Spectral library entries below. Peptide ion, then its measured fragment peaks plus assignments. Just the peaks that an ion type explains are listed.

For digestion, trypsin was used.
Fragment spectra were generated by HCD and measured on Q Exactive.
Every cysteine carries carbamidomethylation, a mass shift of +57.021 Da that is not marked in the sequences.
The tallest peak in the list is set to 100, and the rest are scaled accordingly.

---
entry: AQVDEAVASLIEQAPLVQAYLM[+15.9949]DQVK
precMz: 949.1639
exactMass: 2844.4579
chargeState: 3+
mz: [200.103, 211.144, 228.134, 240.098, 243.134, 244.092, 258.108, 299.171, 310.212, 316.113, 363.166, 371.192, 415.180, 438.271, 489.267, 509.308, 543.240, 572.305, 614.277, 636.301, 685.391, 710.877, 749.387, 784.380, 848.451, 853.402, 912.449, 919.485, 966.490, 983.487, 1047.543, 1094.519, 1111.543, 1146.612, 1210.613, 1356.753, 1420.750, 1491.790]
intensity: [100, 55, 20, 32, 16, 21, 21, 35, 27, 26, 13, 16, 26, 27, 23, 23, 14, 15, 29, 30, 13, 21, 26, 19, 21, 19, 41, 22, 22, 53, 20, 27, 41, 13, 26, 48, 98, 14]
ann: ["b2", "int. PL", "int. QV", "int. EQ-H2O", "int. IE", "int. DQ", "int. EQ", "b3", "int. PLV", "int. DEA", "int. QAY", "int. IEQ", "int. VDEA", "int. PLVQ", "y4", "int. PLVQA", "b5", "y5-CH4SO", "b6", "y5", "y6-CH4SO", "y12^2+", "y6", "b8", "y7-CH4SO", "b9-H2O", "y7", "y8-CH4SO", "b10-H2O", "y8", "y9-CH4SO", "y9-NH3", "y9", "y10-CH4SO", "y10", "y12-CH4SO", "y12", "y13"]
ID confidence: near certain

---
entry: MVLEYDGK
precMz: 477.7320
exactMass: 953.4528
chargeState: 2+
mz: [72.081, 84.081, 86.097, 101.108, 102.055, 104.053, 129.102, 130.086, 136.076, 147.113, 185.165, 186.124, 187.107, 203.121, 204.134, 213.160, 215.139, 231.116, 243.134, 279.098, 301.151, 319.161, 336.119, 342.202, 464.214, 482.224, 521.226, 593.256, 611.267, 706.341, 724.351, 823.418]
intensity: [20, 12, 48, 1, 2, 48, 16, 4, 19, 9, 26, 5, 1, 100, 30, 19, 7, 21, 12, 2, 2, 15, 1, 2, 2, 18, 2, 4, 9, 2, 23, 4]
ann: ["immonium V", "immonium K-NH3", "immonium L/I", "immonium K", "immonium E", "immonium M", "y1-H2O", "y1-NH3", "immonium Y", "y1", "int. VL-CO", "y2-H2O", "y2-NH3", "a2", "y2", "int. VL", "int. LE-CO", "b2", "int. LE", "int. YD", "y3-H2O", "y3", "int. YDG", "int. VLE", "y4-H2O", "y4", "int. LEYD", "y5-H2O", "y5", "y6-H2O", "y6", "y7"]
ID confidence: very likely

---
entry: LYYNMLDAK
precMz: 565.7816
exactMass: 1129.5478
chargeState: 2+
mz: [84.081, 86.097, 87.056, 104.053, 129.102, 130.086, 136.076, 147.113, 159.076, 187.071, 200.139, 201.123, 217.137, 218.095, 218.150, 245.132, 246.091, 249.160, 277.154, 278.113, 299.139, 315.166, 327.135, 333.176, 359.175, 360.158, 409.153, 441.176, 446.261, 474.201, 577.301, 674.316, 691.343, 854.407, 1017.467]
intensity: [9, 100, 2, 5, 12, 5, 97, 11, 2, 1, 2, 6, 7, 2, 16, 5, 4, 51, 11, 14, 4, 2, 2, 11, 2, 3, 7, 3, 6, 2, 5, 1, 8, 20, 6]
ann: ["immonium K-NH3", "immonium L/I", "immonium N", "immonium M", "y1-H2O", "y1-NH3", "immonium Y", "y1", "int. DA-CO", "int. DA", "y2-H2O", "y2-NH3", "int. ML-CO", "int. NM-CO", "y2", "int. ML", "int. NM", "a2", "b2", "int. YN", "int. YY-CO", "y3-H2O", "int. YY", "y3", "int. NML", "int. MLD", "int. YNM", "int. YYN", "y4", "int. NMLD", "y5", "y6-NH3", "y6", "y7", "y8"]
ID confidence: near certain